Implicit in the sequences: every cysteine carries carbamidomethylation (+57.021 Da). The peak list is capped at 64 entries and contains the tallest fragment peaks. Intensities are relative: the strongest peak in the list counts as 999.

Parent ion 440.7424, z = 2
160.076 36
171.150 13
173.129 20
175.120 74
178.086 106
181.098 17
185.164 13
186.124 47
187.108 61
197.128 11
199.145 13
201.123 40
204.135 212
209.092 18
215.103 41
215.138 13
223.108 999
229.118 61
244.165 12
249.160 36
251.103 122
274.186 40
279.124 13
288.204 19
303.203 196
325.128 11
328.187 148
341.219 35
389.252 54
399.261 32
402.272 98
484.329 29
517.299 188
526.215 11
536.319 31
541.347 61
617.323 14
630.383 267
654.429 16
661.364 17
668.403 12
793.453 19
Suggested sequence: SYIDVVGK, probability 0.99
Theoretical neutral mass: 879.4702 Da | Explained intensity: 77% | Backbone bonds with an ion: 6 of 7 | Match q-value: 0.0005 | From protein: ATP synthase subunit alpha, chloroplastic (atpA, A0T0P4) | Residues the ladder does not order: G7-K8
Peaks accounted for:
160.076 36 none
171.150 13 internal VV-CO
173.129 20 none
175.120 74 none
178.086 106 none
181.098 17 none
185.164 13 none
186.124 47 y2-H2O
187.108 61 y2-NH3
197.128 11 none
199.145 13 internal VV
201.123 40 internal ID-CO
204.135 212 y2
209.092 18 none
215.103 41 internal DV
215.138 13 none
223.108 999 a2
229.118 61 internal ID
244.165 12 none
249.160 36 none
251.103 122 b2
274.186 40 none
279.124 13 none
288.204 19 none
303.203 196 y3
325.128 11 none
328.187 148 internal IDV
341.219 35 none
389.252 54 none
399.261 32 none
402.272 98 y4
484.329 29 none
517.299 188 y5
526.215 11 none
536.319 31 none
541.347 61 none
617.323 14 none
630.383 267 y6
654.429 16 none
661.364 17 none
668.403 12 none
793.453 19 y7

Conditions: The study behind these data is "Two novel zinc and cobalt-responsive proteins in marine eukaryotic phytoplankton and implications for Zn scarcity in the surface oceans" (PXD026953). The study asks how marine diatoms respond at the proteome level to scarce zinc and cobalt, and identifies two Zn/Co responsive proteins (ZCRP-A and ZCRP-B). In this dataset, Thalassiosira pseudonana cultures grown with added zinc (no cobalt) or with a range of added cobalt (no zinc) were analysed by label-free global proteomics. The peptides come from proteins digested with trypsin. Source instrument: Q Exactive.